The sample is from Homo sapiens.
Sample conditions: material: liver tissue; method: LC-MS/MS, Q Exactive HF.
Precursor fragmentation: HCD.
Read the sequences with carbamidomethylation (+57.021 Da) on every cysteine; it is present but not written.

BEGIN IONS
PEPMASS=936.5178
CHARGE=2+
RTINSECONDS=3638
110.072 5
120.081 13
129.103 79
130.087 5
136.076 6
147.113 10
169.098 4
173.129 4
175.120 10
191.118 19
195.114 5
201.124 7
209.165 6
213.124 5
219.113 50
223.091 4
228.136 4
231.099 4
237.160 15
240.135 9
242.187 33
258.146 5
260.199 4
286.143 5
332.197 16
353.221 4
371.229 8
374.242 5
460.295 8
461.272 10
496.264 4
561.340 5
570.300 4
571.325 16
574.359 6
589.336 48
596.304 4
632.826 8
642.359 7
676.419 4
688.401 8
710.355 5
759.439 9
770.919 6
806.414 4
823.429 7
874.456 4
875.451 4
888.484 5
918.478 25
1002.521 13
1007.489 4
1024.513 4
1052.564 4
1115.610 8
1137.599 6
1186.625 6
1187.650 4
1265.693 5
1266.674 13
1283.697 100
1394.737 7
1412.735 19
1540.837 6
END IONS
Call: AFLKEPALNEANLSNLK
Probability: 0.99
Modified residues: none; Calculated monoisotopic mass: 1871.0153 Da; Explained intensity: 79%; From protein: Proteasome activator complex subunit 1 (PSME1, Q06323); Protein positions: 42-58; Order not fixed by the main ion series: A1-F2
Peaks accounted for: 120.081 F immonium; 129.103 y1-18; 130.087 y1-17; 147.113 y1; 169.098 internal-PA; 173.129 internal-LS-28; 191.118 a2; 201.124 internal-LS; 219.113 b2; 228.136 internal-LN; 240.135 internal-KE-18; 242.187 y2-18; 258.146 internal-KE; 260.199 y2; 332.197 b3; 353.221 internal-LKE-18; 371.229 internal-LKE; 374.242 y3; 460.295 b4; 461.272 y4; 561.340 a5; 571.325 b5-18; 574.359 y5; 589.336 b5; 596.304 internal-PALNEA; 642.359 y12^2; 688.401 y6; 759.439 y7; 770.919 y14^2; 888.484 y8; 1002.521 y9; 1115.610 y10; 1186.625 y11; 1265.693 y12-18; 1266.674 y12-17; 1283.697 y12; 1394.737 b13-17; 1412.735 y13; 1540.837 y14